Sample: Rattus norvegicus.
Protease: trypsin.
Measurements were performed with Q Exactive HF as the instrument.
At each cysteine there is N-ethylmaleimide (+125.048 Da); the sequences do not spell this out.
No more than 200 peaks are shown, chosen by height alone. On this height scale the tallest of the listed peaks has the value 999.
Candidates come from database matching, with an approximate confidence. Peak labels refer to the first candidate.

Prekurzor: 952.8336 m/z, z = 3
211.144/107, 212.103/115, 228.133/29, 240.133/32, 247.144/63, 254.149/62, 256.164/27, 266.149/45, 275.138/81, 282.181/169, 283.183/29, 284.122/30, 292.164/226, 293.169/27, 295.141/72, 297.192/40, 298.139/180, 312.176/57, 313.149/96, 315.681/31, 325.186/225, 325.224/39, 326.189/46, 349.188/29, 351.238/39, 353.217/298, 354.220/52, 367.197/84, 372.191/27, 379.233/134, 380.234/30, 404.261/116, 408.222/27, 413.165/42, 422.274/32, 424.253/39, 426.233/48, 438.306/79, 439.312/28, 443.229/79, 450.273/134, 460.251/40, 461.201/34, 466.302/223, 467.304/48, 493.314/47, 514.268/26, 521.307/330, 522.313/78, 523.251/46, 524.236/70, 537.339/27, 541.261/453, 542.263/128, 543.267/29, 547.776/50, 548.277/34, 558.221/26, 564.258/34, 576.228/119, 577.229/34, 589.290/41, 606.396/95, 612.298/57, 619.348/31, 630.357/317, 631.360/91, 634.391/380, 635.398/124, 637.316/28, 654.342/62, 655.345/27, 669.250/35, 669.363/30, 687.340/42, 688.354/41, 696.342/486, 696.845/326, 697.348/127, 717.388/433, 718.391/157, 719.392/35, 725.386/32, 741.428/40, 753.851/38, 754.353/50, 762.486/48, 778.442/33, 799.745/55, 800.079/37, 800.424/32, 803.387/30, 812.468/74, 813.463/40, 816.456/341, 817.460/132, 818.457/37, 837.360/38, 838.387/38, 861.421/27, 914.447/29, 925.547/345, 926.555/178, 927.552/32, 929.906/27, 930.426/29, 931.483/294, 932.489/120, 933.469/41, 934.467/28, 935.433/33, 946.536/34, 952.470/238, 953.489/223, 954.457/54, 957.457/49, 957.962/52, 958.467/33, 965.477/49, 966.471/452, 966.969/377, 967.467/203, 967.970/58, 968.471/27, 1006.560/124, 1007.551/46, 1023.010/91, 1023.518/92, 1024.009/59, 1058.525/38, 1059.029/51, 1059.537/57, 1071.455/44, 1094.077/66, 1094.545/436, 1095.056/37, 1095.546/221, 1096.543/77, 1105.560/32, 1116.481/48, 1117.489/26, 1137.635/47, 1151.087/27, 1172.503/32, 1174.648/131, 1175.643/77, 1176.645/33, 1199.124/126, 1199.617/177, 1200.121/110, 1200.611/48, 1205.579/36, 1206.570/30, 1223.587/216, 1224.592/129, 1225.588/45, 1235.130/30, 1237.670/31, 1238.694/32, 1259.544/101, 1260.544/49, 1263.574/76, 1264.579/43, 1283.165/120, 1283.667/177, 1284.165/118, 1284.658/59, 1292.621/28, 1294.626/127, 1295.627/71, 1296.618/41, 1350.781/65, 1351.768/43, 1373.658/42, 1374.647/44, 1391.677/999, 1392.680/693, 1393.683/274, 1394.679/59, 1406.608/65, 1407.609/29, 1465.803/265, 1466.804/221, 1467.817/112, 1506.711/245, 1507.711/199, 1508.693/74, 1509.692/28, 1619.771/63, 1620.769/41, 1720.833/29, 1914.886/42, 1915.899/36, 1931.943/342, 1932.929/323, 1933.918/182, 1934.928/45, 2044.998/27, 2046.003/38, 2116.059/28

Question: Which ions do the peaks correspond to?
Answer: y3 = 404.261; y5 = 630.357; y5++ = 315.681; y6 = 717.388; y7 = 816.456; y8 = 931.483; y9 = 1094.545; y9++ = 547.776; y10 = 1223.587; y10++ = 612.298; y11 = 1294.626; y12 = 1391.677; y12++ = 696.342; y13 = 1506.711; y13++ = 753.851; y15 = 1720.833; y17 = 1931.943; y17++ = 966.471; y18 = 2044.998; y18++ = 1023.010; y19 = 2116.059; y19++ = 1058.525; y22++ = 1199.124; y24++ = 1283.165; b2 = 292.164; b4 = 460.251; b7 = 741.428; b8 = 812.468; b9 = 925.547; b12++ = 619.348; b13 = 1350.781; b14 = 1465.803; y8-NH3 = 914.447; y10-H2O = 1205.579; y12-H2O = 1373.658; y12-NH3 = 1374.647; y12-H2O++ = 687.340; y17-NH3 = 1914.886; y17-H2O++ = 957.457; b2-NH3 = 275.138; b3-NH3 = 372.191; b4-NH3 = 443.229; b21-NH3++ = 1105.560; int(PL) = 211.144; int(PN) = 212.103; int(LAA) = 256.164; int(PAP) = 266.149; int(APL) = 282.181; int(DPA) = 284.122; int(PNT-H2O) = 295.141; int(KPA) = 297.192; int(PAE) = 298.139; int(PNT) = 313.149; int(LPN) = 325.186; int(APLA) = 353.217; int(PAPL) = 379.233; int(DPAE) = 413.165; int(LPNT) = 426.233; int(PAPLA) = 450.273; int(PAEY) = 461.201; int(PLAAL) = 466.302; int(PAPLAA) = 521.307; int(PNTLD) = 541.261; int(PAEYD) = 576.228; int(APL) iso1 = 283.183; b2 iso1 = 293.169; int(LPN) iso1 = 326.189; int(APLA) iso1 = 354.220; int(PAPL) iso1 = 380.234; int(PLAAL) iso1 = 467.304; int(PAPLAA) iso1 = 522.313; int(PNTLD) iso1 = 542.263; int(PNTLD) iso2 = 543.267; y9++ iso1 = 548.277; int(PAEYD) iso1 = 577.229; y5 iso1 = 631.360; y12++ iso1 = 696.845; y12++ iso2 = 697.348; y6 iso1 = 718.391; y6 iso2 = 719.392; y13++ iso1 = 754.353; y7 iso1 = 817.460; y7 iso2 = 818.457; b9 iso1 = 926.555; b9 iso2 = 927.552; y8 iso1 = 932.489; y17-H2O++ iso1 = 957.962; y17-H2O++ iso2 = 958.467; y17++ iso1 = 966.969; y17++ iso2 = 967.467; y17++ iso3 = 967.970; y18++ iso1 = 1023.518; y19++ iso1 = 1059.029; y19++ iso2 = 1059.537; y9 iso1 = 1095.546; y9 iso2 = 1096.543; y22++ iso1 = 1199.617; y22++ iso2 = 1200.121; y10 iso1 = 1224.592; y10 iso2 = 1225.588; y24++ iso1 = 1283.667; y24++ iso2 = 1284.165; y24++ iso3 = 1284.658; y11 iso1 = 1295.627; y12 iso1 = 1392.680; y12 iso2 = 1393.683; y12 iso3 = 1394.679; b14 iso1 = 1466.804; b14 iso2 = 1467.817; y13 iso1 = 1507.711; y17-NH3 iso1 = 1915.899; y18 iso1 = 2046.003

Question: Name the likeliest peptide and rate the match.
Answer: YKPAPLAALPNTLDPAEYDVSPETRK - 99%

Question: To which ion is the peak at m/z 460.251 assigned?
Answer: The identity of the m/z 460.251 peak is b4: the first 4 residues (YKPA), charge 1+.

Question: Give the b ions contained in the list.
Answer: b2, b4, b7, b8, b9, b12, b13 and b14.

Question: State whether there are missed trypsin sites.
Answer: Yes, 1; the enzyme did not cut after R25.

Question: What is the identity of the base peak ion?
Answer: The identity of the m/z 1391.677 peak is y12: the last 12 residues (PAEYDVSPETRK), charge 1+.